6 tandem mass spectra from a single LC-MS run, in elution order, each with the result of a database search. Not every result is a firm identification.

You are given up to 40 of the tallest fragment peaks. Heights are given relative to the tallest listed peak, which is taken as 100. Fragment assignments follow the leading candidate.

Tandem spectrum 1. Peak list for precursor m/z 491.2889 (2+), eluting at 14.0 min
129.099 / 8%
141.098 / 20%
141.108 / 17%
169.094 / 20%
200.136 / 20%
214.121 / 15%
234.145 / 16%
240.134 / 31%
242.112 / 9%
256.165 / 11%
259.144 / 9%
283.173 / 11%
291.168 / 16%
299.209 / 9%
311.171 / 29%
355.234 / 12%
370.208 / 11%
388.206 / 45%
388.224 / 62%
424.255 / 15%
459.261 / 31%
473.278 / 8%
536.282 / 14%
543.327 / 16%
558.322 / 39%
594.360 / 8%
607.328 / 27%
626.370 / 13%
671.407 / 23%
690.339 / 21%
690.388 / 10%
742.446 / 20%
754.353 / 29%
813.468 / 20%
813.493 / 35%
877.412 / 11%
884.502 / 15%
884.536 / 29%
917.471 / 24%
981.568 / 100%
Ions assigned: y1-H2O (129.099), a2 (141.098), b2 (169.094), AAA internal (214.121), y2 (234.145), b3 (240.134), PGS internal (242.112), AAL internal (256.165), a4 (283.173), y3 (291.168), b4 (311.171), AALV internal (355.234), y4-H2O (370.208), y4 (388.224), b5 (424.255), y5 (459.261), y6 (558.322), b7 (594.360), y7 (671.407), y8 (742.446), y9 (813.493), y10 (884.536), precursor (981.568)
Matches:
#1 PAAALVAPGSK (prob. 99%)

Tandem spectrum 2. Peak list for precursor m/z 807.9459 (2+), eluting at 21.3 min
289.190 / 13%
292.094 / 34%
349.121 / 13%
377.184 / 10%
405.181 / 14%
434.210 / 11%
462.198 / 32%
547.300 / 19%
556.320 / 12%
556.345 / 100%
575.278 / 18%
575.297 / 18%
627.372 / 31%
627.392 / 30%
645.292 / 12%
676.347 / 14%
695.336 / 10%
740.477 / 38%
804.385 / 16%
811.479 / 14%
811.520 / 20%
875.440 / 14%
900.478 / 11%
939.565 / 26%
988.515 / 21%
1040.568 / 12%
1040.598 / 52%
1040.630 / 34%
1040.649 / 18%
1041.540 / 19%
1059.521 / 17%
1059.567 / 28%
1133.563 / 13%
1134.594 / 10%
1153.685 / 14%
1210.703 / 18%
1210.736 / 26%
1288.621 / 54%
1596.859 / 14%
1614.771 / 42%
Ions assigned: y3 (289.190), b3 (292.094), a4 (377.184), b4 (405.181), a5 (434.210), b5 (462.198), a6 (547.300), y6 (556.345), b6 (575.278), y7 (627.392), b7 (676.347), y8 (740.477), b8 (804.385), y9 (811.520), b9 (875.440), y10 (939.565), b10 (988.515), y11 (1040.598), b11-H2O (1041.540), b11 (1059.567), y12 (1153.685), y13 (1210.703)
Matches:
#1 AGM(+31.99)IGITQALAPGLAAK (prob. 85%)
#2 anything else (prob. 15%)

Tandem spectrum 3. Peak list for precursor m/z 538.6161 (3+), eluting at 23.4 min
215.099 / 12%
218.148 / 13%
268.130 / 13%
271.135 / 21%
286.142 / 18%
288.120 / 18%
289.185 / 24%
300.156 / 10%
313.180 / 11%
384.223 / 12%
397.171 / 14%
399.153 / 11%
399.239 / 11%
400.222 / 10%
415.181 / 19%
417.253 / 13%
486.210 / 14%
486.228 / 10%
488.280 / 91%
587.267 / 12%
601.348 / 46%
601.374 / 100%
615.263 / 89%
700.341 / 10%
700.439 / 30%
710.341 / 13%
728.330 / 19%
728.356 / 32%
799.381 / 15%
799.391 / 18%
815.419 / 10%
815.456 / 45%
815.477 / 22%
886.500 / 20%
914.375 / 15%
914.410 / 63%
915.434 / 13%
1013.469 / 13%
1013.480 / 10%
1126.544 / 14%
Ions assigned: DV internal (215.099), y2 (218.148), b3-H2O (268.130), AQA internal (271.135), b3 (286.142), SEA internal (288.120), y3 (289.185), LAD internal (300.156), IAQA internal (384.223), b4-H2O (397.171), y8-H2O++ (399.239), y4-NH3 (400.222), b4 (415.181), y4 (417.253), b5 (486.228), y5 (488.280), a6 (587.267), y6 (601.374), b6 (615.263), a7 (700.341), y7 (700.439), b7-H2O (710.341), b7 (728.356), b8 (799.381), y8 (815.456), y9 (886.500), b9 (914.410), b10 (1013.480), b11 (1126.544)
Matches:
#1 PTSEAELADVIAQAAK (prob. 99%)

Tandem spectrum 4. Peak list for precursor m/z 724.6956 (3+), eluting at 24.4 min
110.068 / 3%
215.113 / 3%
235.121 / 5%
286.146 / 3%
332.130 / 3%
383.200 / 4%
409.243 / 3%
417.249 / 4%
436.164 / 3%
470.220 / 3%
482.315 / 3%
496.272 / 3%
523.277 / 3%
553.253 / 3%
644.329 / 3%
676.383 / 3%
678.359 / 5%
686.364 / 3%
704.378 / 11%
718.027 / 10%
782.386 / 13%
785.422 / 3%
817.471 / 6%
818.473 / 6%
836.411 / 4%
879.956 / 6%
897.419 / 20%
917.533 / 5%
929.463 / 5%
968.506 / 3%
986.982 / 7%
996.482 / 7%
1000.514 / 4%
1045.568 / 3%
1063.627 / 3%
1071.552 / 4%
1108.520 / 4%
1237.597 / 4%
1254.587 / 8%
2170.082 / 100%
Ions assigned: a1 (110.068), b2 (235.121), b3-H2O (332.130), y7-NH3++ (383.200), b8++ (409.243), y3 (417.249), b10++ (523.277), a7 (676.383), y19+++ (678.359), b7-H2O (686.364), b7 (704.378), precursor-H2O+++ (718.027), y7 (782.386), b8 (817.471), b8 iso1 (818.473), y8 (897.419), y18++ (968.506), y9 (996.482), b10 (1045.568), y10-NH3 (1108.520), y11-NH3 (1237.597), y11 (1254.587), precursor (2170.082)
Matches:
#1 HPDVLAALVEEVDNGGHELR isolated at M+2 (prob. 90%)

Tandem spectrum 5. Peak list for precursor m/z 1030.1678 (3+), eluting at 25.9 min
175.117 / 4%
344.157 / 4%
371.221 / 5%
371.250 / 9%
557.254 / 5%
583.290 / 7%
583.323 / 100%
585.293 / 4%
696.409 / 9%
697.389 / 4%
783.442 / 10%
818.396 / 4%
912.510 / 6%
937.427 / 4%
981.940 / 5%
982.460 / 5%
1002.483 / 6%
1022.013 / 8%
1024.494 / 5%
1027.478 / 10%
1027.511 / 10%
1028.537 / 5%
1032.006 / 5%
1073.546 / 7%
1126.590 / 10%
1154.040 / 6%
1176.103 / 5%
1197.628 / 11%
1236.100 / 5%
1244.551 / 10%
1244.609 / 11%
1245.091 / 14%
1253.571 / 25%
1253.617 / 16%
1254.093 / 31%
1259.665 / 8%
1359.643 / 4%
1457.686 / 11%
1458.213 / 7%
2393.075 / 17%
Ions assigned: y1 (175.117), y3 (371.250), b6 (557.254), y5 (583.323), y6 (696.409), y7 (783.442), y8 (912.510), b17-H2O++ (937.427), b18++ (981.940), b9 (1002.483), precursor-NH3+++ (1024.494), y9 (1027.511), b10 (1073.546), y10 (1126.590), y11 (1197.628), b23-H2O++ (1244.609), b23-NH3++ (1245.091), b23++ (1253.571), b23++ iso1 (1254.093), b12 (1259.665), b25++ (1359.643), b27++ (1457.686), b22 (2393.075)
Matches:
#1 ALEGDAKW(+31.99)VASVEELM(+15.99)NAVDESIPDPVR (prob. 40%)
#2 anything else (prob. 60%)

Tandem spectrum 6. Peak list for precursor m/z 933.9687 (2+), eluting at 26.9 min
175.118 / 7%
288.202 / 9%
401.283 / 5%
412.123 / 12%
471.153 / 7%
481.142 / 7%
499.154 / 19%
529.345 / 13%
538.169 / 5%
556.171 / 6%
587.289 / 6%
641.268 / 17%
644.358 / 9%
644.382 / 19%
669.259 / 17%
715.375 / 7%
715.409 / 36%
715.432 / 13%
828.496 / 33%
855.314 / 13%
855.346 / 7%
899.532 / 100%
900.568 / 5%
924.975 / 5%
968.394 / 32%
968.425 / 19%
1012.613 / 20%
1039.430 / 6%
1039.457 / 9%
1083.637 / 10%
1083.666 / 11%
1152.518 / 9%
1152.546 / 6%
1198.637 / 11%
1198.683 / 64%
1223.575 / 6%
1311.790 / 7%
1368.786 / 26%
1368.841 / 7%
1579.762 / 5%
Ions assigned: y1 (175.118), y2 (288.202), y3 (401.283), b3 (412.123), a4 (471.153), b4-H2O (481.142), b4 (499.154), y4 (529.345), b5-H2O (538.169), b5 (556.171), a6 (641.268), y5 (644.382), b6 (669.259), y6 (715.409), y7 (828.496), b8 (855.314), y8 (899.532), precursor-H2O++ (924.975), b9 (968.394), y9 (1012.613), b10 (1039.457), y10 (1083.666), b11 (1152.518), y11 (1198.683), b12 (1223.575), y12 (1311.790), y13 (1368.786), b15 (1579.762)
Matches:
#1 M(+15.99)C(+47.98)LSGIDAIALADQLIR (prob. 90%)

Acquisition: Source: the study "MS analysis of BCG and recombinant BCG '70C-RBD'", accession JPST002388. Conditions of this sample: organism: Mycobacterium bovis BCG; medium: Sauton medium; extract: SDS-PAGE gel band, in-gel trypsin digest. Peptides were generated by digestion with trypsin. These spectra were measured on TripleTOF 5600.